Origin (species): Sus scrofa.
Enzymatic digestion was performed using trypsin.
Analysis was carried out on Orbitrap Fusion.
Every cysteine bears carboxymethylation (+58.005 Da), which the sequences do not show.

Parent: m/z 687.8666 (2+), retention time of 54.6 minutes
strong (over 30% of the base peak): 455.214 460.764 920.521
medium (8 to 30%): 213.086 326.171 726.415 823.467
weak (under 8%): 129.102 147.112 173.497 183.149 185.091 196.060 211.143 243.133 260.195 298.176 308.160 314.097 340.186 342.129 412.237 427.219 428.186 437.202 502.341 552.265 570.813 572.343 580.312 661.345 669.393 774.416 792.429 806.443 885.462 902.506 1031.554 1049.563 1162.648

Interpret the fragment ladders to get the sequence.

The neutral mass calculated from the precursor m/z 687.8666 and charge 2+ is 1373.719 Da.

y ions read from the C-terminal end; the starting point is water plus a proton (19.018):
y1 147.112: +128.094 = K
y2 260.195: +113.083 = L/I
y? 572.343: +312.148 = a gap that this step does not resolve
y? 669.393: +97.050 = P
y? 726.415: +57.022 = G
y? 823.467: +97.052 = P
y? 920.521: +97.054 = P
y? 1049.563: +129.042 = E
y? 1162.648: +113.085 = L/I
Remainder from the last y ion to MH+: 212.08 = tentatively D + P, order unknown

b ions in order from the N-terminus, measured from a proton (1.007):
b2 213.086: +212.079 = tentatively D + P, order unknown
b3 326.171: +113.085 = L/I
b4 455.214: +129.043 = E
b5 552.265: +97.051 = P

These singly charged ions give only part of the sequence: <gap 212.079>LEPPGP<gap 312.148>LK. Each L may be isoleucine.

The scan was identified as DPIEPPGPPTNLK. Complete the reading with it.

Gap 212.079 -> DP (212.080)
Gap 312.148 -> PTN (312.143)
Calculated mass 1373.719 Da; observed 1373.719 Da.

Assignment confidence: 99%
Marked peaks:
920.52,y9
460.76,y9++
455.21,b4
326.17,b3
823.47,y8
726.42,y7
213.09,b2
1049.56,y10
1031.55,y10-H2O
308.16,b3-H2O
669.39,y6
412.24,y8++
185.09,a2
902.51,y9-H2O
183.15,int. PI-CO
340.19,int. PIE
427.22,a4
298.18,a3
437.20,b4-H2O
147.11,y1
572.34,y5
211.14,int. PI
552.27,b5
129.10,y1-H2O
806.44,y8-NH3
1162.65,y11
243.13,int. IE
260.20,y2